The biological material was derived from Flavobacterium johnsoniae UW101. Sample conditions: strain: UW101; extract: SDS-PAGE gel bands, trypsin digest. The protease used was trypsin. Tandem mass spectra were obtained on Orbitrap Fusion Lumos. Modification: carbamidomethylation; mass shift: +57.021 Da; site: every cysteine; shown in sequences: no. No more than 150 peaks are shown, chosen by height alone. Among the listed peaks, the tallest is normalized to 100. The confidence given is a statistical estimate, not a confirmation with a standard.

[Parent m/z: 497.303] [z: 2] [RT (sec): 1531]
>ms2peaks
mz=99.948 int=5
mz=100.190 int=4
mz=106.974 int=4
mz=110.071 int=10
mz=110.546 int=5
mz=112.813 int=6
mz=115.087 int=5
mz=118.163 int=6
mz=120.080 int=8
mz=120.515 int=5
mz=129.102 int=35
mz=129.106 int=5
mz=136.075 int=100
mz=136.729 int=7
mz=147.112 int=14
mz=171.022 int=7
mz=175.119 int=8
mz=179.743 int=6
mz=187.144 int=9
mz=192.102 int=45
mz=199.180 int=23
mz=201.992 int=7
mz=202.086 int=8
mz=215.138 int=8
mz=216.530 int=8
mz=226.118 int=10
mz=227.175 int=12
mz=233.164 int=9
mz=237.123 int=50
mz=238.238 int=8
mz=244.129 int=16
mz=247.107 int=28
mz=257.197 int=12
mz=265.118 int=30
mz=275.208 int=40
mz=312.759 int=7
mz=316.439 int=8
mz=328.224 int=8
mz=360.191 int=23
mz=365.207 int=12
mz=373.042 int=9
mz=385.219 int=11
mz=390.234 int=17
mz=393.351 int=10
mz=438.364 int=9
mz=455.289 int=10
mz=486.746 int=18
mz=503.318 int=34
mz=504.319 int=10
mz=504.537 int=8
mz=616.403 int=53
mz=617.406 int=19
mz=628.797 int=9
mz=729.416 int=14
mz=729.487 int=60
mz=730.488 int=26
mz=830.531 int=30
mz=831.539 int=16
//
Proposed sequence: YTLLIDKK (almost certain)
Mods: none; Formula: C47H80N10O13; Calculated monoisotopic mass: 992.5906 Da; Share of listed intensity explained: 69%; Measured neutral mass: 992.591 Da
Matched peaks:
| m/z | ion |
|---|---|
| 129.102 | y1-H2O |
| 136.075 | imm. Y |
| 147.112 | y1 |
| 187.144 | internal-TL-CO |
| 199.180 | internal-LL-CO |
| 215.138 | internal-TL |
| 227.175 | internal-LL |
| 237.123 | a2 |
| 244.129 | internal-DK |
| 247.107 | b2-H2O |
| 257.197 | y2-H2O |
| 265.118 | b2 |
| 275.208 | y2 |
| 328.224 | internal-TLL |
| 360.191 | b3-H2O |
| 390.234 | y3 |
| 455.289 | internal-LLID |
| 503.318 | y4 |
| 504.319 | y4 iso1 |
| 616.403 | y5 |
| 617.406 | y5 iso1 |
| 729.487 | y6 |
| 730.488 | y6 iso1 |
| 830.531 | y7 |
| 831.539 | y7 iso1 |